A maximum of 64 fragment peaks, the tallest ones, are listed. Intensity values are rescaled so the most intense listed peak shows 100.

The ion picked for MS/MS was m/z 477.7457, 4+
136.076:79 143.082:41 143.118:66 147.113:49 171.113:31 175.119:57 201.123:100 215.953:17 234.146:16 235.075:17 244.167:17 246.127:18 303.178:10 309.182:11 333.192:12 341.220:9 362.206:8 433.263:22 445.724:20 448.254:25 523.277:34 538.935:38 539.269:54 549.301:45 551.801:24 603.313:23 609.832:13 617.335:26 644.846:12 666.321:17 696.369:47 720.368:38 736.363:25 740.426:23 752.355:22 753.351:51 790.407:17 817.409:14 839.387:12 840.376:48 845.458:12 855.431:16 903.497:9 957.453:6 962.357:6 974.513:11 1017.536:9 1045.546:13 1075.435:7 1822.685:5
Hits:
  FKETNDKAELDRQWK (confidence 90%)
Modified residues: none | Theoretical neutral mass: 1906.9537 Da | Precursor mass error: -0.0 ppm | Bonds covered: 7 of 14 | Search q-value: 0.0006 | Protein match: Protein Red (Ik, Q9Z1M8) | Species: Mus musculus | Precursor neutral mass: 1906.954 Da
Marked peaks:
136.076 79 n/a
143.082 41 n/a
143.118 66 n/a
147.113 49 y1
171.113 31 n/a
175.119 57 n/a
201.123 100 n/a
215.953 17 n/a
234.146 16 n/a
235.075 17 n/a
244.167 17 n/a
246.127 18 n/a
303.178 10 n/a
309.182 11 y4++
333.192 12 y2
341.220 9 n/a
362.206 8 n/a
433.263 22 n/a
445.724 20 n/a
448.254 25 n/a
523.277 34 y8++
538.935 38 n/a
539.269 54 n/a
549.301 45 n/a
551.801 24 n/a
603.313 23 n/a
609.832 13 n/a
617.335 26 n/a
644.846 12 y10++
666.321 17 n/a
696.369 47 n/a
720.368 38 n/a
736.363 25 n/a
740.426 23 n/a
752.355 22 n/a
753.351 51 n/a
790.407 17 n/a
817.409 14 n/a
839.387 12 n/a
840.376 48 n/a
845.458 12 y6
855.431 16 n/a
903.497 9 n/a
957.453 6 n/a
962.357 6 n/a
974.513 11 y7
1017.536 9 n/a
1045.546 13 y8
1075.435 7 n/a
1822.685 5 n/a

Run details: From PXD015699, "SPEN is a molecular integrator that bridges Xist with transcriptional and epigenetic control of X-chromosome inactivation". The material is from Mus musculus. Experimental condition: material: nuclear extract; extract: GFP-trap immunoprecipitate. Protease: trypsin. Recorded with HCD fragmentation (instrument: Q Exactive HF-X).